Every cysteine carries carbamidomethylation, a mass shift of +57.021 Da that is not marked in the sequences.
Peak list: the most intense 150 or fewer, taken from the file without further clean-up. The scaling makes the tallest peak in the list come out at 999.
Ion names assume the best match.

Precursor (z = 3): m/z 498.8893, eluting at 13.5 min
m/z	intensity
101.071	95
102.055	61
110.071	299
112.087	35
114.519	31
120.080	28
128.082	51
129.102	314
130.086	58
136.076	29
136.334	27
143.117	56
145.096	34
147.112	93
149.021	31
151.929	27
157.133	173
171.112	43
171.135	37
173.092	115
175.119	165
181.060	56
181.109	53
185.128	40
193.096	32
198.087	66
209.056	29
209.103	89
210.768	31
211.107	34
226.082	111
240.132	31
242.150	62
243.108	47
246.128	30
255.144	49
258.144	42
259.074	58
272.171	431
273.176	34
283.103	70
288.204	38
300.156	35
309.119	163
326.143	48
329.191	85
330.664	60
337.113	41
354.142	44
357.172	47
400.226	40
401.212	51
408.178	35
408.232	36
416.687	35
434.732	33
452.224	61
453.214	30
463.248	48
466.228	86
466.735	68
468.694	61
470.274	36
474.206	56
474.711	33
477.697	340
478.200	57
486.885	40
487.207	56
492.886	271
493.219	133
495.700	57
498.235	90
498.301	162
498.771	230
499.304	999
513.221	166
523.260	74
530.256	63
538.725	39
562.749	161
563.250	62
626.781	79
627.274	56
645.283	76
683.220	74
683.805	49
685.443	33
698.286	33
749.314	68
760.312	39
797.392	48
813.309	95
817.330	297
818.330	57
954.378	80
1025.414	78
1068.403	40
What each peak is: y1 175.119, y2 272.171, y3 401.212, y4 530.256, y5 645.283, y6 760.312, y7 817.330, y8 954.378, y8^2 477.697, y9 1025.414, y9^2 513.221, y10^2 562.749, y12^2 626.781, y13^2 683.805, b2 243.108, y2-NH3 255.144, y5-H2O 627.274, y8-H2O^2 468.694, b2-NH3 226.082, b3-NH3 283.103, b4-NH3 354.142, b5-H2O 452.224, b5-NH3 453.214, b6-H2O 523.260, b7-H2O^2 330.664, b9-H2O^2 416.687, b10-H2O^2 474.206, b11-H2O^2 538.725, a1 101.071, parent-H2O^3 492.886, AV-CO internal 143.117, AV internal 171.112, AH-CO internal 181.109, AH internal 209.103, AVA internal 242.150, imm(E) 102.055, imm(H) 110.071, imm(R-NH3) 112.087, y2 iso1 273.176, b10-H2O^2 iso1 474.711, y8^2 iso1 478.200, parent-H2O^3 iso1 493.219, y10^2 iso1 563.250, y7 iso1 818.330
Ranking: {"QNGAVAHGDDEEPR": "confident, 99%"}
Formula: C59H91N21O25; Explained intensity: 50%

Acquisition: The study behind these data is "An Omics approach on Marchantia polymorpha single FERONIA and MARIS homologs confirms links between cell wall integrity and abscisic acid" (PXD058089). Sampled organism(s): Marchantia polymorpha. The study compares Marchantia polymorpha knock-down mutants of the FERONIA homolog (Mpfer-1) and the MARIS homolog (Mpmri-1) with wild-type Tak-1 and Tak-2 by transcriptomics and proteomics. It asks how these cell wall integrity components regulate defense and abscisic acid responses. Experimental condition: run type: fraction series; material: thallus with rhizoids; pooled conditions: Tak-1, Tak-2, Mpfer-1, Mpmri-1; extract: strong cation exchange fractionation; fraction: SCX fraction 5. Proteins were subjected to digestion with trypsin. Instrument used: Q Exactive Plus. Fragmentation used: HCD.